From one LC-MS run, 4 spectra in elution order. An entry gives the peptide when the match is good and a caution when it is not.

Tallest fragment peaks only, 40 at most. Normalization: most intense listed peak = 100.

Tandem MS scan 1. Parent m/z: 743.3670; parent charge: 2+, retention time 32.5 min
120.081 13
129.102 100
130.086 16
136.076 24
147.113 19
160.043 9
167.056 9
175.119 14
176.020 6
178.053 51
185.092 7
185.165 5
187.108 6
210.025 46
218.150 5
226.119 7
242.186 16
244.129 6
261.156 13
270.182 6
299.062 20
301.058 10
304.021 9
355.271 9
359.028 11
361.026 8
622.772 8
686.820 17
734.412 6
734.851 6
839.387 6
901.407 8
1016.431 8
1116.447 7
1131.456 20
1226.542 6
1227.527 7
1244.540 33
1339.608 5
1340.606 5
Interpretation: LKIDDFNDELNK and a sodium ion in place of a proton (+21.982 Da), position not fixed by the fragments
Match confidence: strong, 90%
Competing matches: none found
Fragment ions: imm(F) = 120.081 | y1-H2O = 129.102 | y1-NH3 = 130.086 | y1 = 147.113 | b2 = 242.186 | y2-NH3 = 244.129 | y2 = 261.156 | b3 = 355.271 | y10^2 = 622.772 | y11^2 = 686.820 | precursor-NH3^2 = 734.851 | y7 = 901.407 | y8 = 1016.431 | y9 = 1131.456 | y10 = 1244.540 | b11 = 1339.608 | b11+i = 1340.606

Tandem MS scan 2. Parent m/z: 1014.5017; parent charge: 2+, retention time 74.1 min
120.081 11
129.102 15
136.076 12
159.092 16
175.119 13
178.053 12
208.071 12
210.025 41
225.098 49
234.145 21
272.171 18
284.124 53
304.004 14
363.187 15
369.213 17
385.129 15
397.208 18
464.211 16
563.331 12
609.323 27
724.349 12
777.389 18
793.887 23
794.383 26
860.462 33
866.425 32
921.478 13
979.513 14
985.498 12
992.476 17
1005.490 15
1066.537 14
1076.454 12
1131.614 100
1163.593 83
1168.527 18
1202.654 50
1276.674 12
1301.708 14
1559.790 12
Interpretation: VVAGDEWLFEGPGTYIPR with a sodium ion in place of a proton (+21.982 Da); the site is not settled
Match confidence: weak, 40%
Competing matches: none found
Fragment ions: imm(F) = 120.081 | imm(Y) = 136.076 | imm(W) = 159.092 | y1 = 175.119 | y2 = 272.171 | b5 = 464.211 | y8 = 860.462 | precursor-H2O^2 = 1005.490 | b10 = 1168.527

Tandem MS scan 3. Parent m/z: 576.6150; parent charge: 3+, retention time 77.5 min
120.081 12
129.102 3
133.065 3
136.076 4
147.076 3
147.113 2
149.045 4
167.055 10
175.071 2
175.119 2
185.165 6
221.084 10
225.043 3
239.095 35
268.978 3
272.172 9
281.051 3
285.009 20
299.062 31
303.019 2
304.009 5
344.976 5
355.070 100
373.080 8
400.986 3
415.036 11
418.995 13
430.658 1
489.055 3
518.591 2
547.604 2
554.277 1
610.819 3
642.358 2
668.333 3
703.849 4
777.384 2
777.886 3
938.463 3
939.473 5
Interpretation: SSFADISNLLQIEPR and a calcium ion in place of two protons (+37.947 Da), position not fixed by the fragments
Match confidence: weak, 40%
Competing matches: none found
Fragment ions: imm(F) = 120.081 | a2 = 147.076 | b2 = 175.071 | y1 = 175.119 | y2 = 272.172 | y13^3 = 518.591 | y14^3 = 547.604 | y9^2 = 554.277 | y10^2 = 610.819 | y11^2 = 668.333 | y12^2 = 703.849 | y13^2 = 777.384 | y13^2+i = 777.886

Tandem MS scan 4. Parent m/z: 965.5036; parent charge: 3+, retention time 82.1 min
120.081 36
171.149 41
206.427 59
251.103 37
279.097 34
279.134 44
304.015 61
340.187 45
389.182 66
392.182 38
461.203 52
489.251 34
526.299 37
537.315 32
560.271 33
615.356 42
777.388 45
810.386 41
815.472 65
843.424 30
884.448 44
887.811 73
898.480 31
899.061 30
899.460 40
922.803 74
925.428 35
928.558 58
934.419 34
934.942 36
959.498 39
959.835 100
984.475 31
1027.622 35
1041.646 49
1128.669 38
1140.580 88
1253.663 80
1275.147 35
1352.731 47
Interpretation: VVFGPELVSLGPEEQFTVLSLSAGRPK + a calcium ion in place of two protons (+37.947 Da) (site open)
Match confidence: weak, 40%
Competing matches: none found
Fragment ions: imm(F) = 120.081 | a2 = 171.149 | PEL internal = 340.187 | y6 = 615.356 | y8 = 815.472 | y25^3 = 899.460 | y9 = 928.558 | precursor-H2O^3 = 959.498 | precursor-NH3^3 = 959.835 | y10 = 1027.622 | y11 = 1128.669 | y24^2 = 1275.147

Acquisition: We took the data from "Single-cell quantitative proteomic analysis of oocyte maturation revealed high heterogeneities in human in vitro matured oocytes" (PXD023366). Taxon: Homo sapiens. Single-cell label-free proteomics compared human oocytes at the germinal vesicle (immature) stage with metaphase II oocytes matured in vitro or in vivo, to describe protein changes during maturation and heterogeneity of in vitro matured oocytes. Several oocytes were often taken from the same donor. Conditions of this sample: material: oocyte (single cell); time: germinal vesicle stage; treatment: none (immature). The digesting enzyme was trypsin. Note that the data were acquired on Q Exactive HF with HCD fragmentation.